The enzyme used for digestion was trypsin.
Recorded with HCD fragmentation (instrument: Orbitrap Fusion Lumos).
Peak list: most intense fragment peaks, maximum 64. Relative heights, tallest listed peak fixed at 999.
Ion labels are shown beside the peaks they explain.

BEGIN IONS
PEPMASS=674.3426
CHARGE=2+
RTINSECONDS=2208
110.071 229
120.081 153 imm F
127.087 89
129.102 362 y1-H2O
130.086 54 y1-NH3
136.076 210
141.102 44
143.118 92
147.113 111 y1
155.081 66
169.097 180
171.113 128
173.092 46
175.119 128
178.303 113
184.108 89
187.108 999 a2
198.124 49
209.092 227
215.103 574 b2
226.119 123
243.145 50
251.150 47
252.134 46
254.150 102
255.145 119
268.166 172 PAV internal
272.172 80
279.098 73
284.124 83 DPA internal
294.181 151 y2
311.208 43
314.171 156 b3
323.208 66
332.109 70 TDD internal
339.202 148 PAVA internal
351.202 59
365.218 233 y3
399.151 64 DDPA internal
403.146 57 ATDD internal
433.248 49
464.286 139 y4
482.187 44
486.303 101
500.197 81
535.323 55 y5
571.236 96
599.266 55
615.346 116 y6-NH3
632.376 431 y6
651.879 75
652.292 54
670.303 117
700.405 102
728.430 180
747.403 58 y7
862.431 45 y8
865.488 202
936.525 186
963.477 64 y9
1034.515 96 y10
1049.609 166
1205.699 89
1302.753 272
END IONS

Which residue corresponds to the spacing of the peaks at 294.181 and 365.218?
The difference is 71.037, which corresponds to alanine (A), residue mass 71.037.

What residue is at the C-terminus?
K, that is, lysine.

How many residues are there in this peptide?
13 residues in total.

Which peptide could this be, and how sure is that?
1. DVVATDDPAVAFK: firm, 99%
Likely co-fragmented peptide: NKYDTPPGVLAHLETLPR, charge 3, m/z 674.36; its peaks: y1 175.119, b2 243.145, y2 272.172, y4 486.303, y6 728.430, y7 865.488, y8 936.525, y9 1049.609, y11 1205.699, y12 1302.753